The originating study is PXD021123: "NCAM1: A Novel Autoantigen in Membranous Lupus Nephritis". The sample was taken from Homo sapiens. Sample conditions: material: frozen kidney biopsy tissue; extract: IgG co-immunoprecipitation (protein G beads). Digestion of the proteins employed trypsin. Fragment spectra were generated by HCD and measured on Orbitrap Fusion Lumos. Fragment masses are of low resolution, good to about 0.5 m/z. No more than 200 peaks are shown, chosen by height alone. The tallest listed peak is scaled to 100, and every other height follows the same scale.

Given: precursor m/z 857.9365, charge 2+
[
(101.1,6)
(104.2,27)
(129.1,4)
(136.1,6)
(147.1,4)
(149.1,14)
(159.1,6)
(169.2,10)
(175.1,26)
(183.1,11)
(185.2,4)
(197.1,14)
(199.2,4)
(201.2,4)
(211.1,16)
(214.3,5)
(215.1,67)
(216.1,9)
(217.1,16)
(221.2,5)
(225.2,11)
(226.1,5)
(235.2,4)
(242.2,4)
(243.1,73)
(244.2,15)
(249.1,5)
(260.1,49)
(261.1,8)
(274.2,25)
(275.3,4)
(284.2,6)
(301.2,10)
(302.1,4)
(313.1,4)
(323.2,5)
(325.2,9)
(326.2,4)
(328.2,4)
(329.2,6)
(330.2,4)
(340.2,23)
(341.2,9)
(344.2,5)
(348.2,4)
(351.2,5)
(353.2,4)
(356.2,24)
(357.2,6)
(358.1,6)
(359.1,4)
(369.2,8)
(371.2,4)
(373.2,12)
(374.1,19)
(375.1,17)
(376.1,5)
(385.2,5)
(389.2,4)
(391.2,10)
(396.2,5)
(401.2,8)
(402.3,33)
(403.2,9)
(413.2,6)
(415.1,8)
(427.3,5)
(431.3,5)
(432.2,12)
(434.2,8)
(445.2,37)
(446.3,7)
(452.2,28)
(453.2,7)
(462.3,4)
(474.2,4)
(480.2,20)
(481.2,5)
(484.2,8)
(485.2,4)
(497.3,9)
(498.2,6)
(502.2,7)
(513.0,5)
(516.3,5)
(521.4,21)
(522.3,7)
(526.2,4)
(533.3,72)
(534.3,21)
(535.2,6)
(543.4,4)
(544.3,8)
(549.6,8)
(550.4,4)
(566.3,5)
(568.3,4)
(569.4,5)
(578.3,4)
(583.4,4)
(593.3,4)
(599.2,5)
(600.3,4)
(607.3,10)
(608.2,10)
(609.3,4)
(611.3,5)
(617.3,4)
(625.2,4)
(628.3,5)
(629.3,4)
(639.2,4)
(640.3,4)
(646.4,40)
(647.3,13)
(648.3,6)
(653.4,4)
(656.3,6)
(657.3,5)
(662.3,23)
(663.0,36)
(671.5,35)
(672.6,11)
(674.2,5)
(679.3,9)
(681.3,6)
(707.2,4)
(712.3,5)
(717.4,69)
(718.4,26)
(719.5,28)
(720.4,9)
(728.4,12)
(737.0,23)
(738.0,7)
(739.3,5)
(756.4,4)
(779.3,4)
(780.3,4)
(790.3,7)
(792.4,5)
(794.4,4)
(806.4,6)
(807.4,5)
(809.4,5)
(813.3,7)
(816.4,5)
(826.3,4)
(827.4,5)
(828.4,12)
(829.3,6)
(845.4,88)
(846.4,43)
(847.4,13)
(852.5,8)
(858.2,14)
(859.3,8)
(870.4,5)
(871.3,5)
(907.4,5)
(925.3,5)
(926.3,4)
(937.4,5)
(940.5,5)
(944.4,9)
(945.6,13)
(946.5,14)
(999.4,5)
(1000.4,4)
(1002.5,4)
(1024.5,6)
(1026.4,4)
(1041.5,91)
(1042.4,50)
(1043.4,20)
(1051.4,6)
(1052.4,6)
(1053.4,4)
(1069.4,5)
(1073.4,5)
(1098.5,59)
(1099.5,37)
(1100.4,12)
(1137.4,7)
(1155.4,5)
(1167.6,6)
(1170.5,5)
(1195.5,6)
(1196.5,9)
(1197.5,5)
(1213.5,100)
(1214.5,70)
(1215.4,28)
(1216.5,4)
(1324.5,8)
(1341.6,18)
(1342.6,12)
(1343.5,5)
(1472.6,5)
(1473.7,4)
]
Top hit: EIMQN[Deamidated]GPVQAIMQVR
How sure: very likely
Other possibilities: EIMQNGPVQ[Deamidated]AIMQVR (long shot)
Monoisotopic mass: 1713.8542 Da; Precursor error: +2.5 ppm; Bond coverage: 13 of 14; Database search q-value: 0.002; Protein match: Tubulointerstitial nephritis antigen (TINAG, Q9UJW2); Observed mass: 1713.858 Da; Order taken from the database: E1-I2
Assignments (first sequence):
  175.1 y(1)
  215.1 a(2)
  225.2 b(2)-H2O
  243.1 b(2)
  274.2 y(2)
  356.2 b(3)-H2O
  357.2 b(3)-H2O M+1
  374.1 b(3)
  385.2 y(3)-NH3
  402.3 y(3)
  403.2 y(3) M+1
  484.2 b(4)-H2O
  502.2 b(4)
  521.4 y(9)^2
  533.3 y(4)
  534.3 y(4) M+1
  599.2 b(5)-H2O
  607.3 y(11)^2
  617.3 b(5)
  646.4 y(5)
  647.3 y(5) M+1
  656.3 b(6)-H2O
  671.5 y(12)^2
  717.4 y(6)
  718.4 y(6) M+1
  737.0 y(13)^2
  828.4 y(7)-NH3
  829.3 y(7)-NH3 M+1
  845.4 y(7)
  846.4 y(7) M+1
  852.5 b(8)-H2O
  870.4 b(8)
  944.4 y(8)
  1041.5 y(9)
  1042.4 y(9) M+1
  1069.4 b(10)
  1098.5 y(10)
  1099.5 y(10) M+1
  1213.5 y(11)
  1214.5 y(11) M+1
  1341.6 y(12)
  1342.6 y(12) M+1